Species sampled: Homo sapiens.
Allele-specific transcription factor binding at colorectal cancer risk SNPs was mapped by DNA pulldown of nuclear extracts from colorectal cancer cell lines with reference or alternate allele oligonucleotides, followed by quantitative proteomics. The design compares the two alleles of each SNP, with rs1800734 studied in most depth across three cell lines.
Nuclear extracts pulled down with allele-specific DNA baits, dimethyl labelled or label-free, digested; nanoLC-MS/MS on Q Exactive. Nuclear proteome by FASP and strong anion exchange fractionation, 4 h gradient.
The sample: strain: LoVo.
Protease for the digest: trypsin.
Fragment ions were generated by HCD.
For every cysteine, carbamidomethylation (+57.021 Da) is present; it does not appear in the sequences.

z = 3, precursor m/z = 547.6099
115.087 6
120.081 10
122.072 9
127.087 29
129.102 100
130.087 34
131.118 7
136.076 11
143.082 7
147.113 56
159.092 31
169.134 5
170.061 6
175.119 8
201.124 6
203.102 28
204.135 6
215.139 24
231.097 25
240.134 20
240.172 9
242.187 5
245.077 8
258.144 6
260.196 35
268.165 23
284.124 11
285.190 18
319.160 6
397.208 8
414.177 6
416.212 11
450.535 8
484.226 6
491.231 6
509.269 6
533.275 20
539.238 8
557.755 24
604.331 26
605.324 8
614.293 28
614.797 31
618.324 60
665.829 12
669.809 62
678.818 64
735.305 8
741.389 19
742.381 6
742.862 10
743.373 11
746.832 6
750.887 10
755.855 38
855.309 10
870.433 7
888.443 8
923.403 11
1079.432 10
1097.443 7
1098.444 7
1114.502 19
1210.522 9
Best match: (+43.01)-LKELDEEHSQELK (0.99)
Modified residues: carbamylation on the N-terminus
Chemical formula: C69H113N19O27
Monoisotopic mass: 1639.8053 Da
Precursor mass error: +1.5 ppm
Share of listed intensity explained: 53%
Bonds covered: 9 of 12
Protein: STE20-like serine/threonine-protein kinase (SLK, Q9H2G2)
Organism: Homo sapiens
Neutral mass: 1639.808 Da
Fragment assignments: {"129.10": "a(1)", "130.09": "y(1)-NH3", "147.11": "y(1)", "240.13": "int KE-H2O", "242.19": "y(2)-H2O", "245.08": "int DE", "258.14": "int KE", "260.20": "y(2)", "268.17": "b(2)-NH3", "285.19": "b(2)", "397.21": "b(3)-NH3", "491.23": "y(8)-H2O^2+", "557.76": "y(9)^2+", "604.33": "y(5)", "614.29": "y(10)^2+", "614.80": "y(10)^2+ isotope", "669.81": "y(11)-H2O^2+", "678.82": "y(11)^2+", "741.39": "y(6)", "742.86": "y(12)^2+", "870.43": "y(7)", "1114.50": "y(9)"}